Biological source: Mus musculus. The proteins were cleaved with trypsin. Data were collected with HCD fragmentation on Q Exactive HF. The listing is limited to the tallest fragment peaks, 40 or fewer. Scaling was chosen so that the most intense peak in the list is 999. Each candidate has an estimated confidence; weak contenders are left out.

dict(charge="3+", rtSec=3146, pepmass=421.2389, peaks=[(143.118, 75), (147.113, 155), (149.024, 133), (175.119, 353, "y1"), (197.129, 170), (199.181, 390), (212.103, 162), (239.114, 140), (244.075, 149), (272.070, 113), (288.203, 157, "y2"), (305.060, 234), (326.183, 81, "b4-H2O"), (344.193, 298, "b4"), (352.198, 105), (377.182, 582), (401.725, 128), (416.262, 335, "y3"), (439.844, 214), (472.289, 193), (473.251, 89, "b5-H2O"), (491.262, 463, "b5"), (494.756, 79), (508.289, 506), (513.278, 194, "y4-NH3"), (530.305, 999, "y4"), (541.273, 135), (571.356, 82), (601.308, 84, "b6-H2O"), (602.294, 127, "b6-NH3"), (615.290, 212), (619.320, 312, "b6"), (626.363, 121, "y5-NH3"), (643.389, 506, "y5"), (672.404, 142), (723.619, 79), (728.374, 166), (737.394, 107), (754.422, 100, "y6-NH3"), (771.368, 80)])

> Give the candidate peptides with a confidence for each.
{"KGTGFQLNQLR": "near certain"}

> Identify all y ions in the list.
y1, y2, y3, y4 and y5.

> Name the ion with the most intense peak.
Identity of m/z 530.305: y4 - the last 4 residues (NQLR), charge 1+.

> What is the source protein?
Inhibitor of carbonic anhydrase (Inhca, Q9DBD0), residues 122 to 132.

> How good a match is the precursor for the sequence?
The deviation from the calculated m/z of 421.2386 is +0.8 ppm.